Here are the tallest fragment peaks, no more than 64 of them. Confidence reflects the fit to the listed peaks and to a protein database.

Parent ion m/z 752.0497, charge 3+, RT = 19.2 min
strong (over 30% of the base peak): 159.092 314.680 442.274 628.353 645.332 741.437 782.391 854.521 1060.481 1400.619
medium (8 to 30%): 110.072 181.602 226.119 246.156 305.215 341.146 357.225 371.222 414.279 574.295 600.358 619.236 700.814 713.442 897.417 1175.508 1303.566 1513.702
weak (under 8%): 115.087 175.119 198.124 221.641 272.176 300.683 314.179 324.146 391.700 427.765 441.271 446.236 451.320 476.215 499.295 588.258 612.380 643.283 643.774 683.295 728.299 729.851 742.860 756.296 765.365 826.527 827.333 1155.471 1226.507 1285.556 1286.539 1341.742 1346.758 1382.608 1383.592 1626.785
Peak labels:
175.119  y1 +R
246.156  y2 +A
446.236  y4 +AE
574.295  y5 +Q
645.332  y6 +A
782.391  y7 +H
391.700  y7++
897.417  y8 +D
1060.481  y9 +Y
1175.508  y10 +D
588.258  y10++
1303.566  y11 +Q
1400.619  y12 +P
700.814  y12++
1513.702  y13 +L
1626.785  y14 +I
442.274  b1 +(tmtpro)-H
221.641  b1++
628.353  b2 +W
314.680  b2++
741.437  b3 +I
371.222  b3++
854.521  b4 +L
427.765  b4++
765.365  y7-NH3
1285.556  y11-H2O
1286.539  y11-NH3
643.283  y11-H2O++
643.774  y11-NH3++
1382.608  y12-H2O
1383.592  y12-NH3
414.279  a1
600.358  a2
713.442  a3
826.527  a4
198.124  internal-PQ-CO
226.119  internal-PQ
341.146  internal-PQD
619.236  internal-PQDYD
756.296  internal-PQDYDH
110.072  immonium H
159.092  immonium W
305.215  cleaved tag
First choice: (tmtpro)-HWILPQDYDHAQAEAR - 0.99
Calculated monoisotopic mass: 2253.1252 Da; Mass error: +0.9 ppm; Share of listed intensity explained: 88%; Backbone bonds with an ion: 14 of 15; Precursor neutral mass: 2253.127 Da; Residues the ladder does not order: A13-E14

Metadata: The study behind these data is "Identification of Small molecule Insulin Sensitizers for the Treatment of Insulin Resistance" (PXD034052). This one is from Mus musculus. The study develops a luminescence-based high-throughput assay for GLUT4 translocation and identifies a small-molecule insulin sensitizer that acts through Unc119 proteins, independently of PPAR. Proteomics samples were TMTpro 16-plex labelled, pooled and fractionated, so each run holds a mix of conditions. Sample conditions: multiplex: pooled TMTpro-16plex channels of mixed experimental conditions. Proteins were digested with trypsin. The mass spectrometer used was Orbitrap Eclipse, with HCD as the fragmentation method.